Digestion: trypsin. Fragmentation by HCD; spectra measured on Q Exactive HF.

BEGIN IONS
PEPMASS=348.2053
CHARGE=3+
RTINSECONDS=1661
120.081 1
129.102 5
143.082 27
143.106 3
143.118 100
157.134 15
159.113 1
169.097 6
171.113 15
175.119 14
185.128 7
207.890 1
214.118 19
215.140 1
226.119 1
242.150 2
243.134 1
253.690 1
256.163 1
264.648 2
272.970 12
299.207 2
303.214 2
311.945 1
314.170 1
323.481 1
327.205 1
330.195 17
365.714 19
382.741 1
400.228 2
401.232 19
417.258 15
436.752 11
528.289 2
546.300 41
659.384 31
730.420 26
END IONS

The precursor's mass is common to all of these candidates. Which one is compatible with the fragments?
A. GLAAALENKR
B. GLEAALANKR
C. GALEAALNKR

Answer: A (GLAAALENKR). The matched b and y ions number 12 for A, 5 for B and 5 for C.

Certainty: confident
Labelled peaks: 143.082 int. AA; 143.118 a2+; 157.134 int. LA-CO; 171.113 b2+; 175.119 y1+; 185.128 int. LA; 214.118 int. AAA; 215.140 int. LE-CO; 242.150 b3+; 243.134 int. LE; 264.648 y4-H2O++; 303.214 y2+; 314.170 int. ALE; 327.205 int. LAAA; 330.195 y5++; 365.714 y6++; 400.228 y3-NH3+; 401.232 y7++; 417.258 y3+; 436.752 y8++; 528.289 y4-H2O+; 546.300 y4+; 659.384 y5+; 730.420 y6+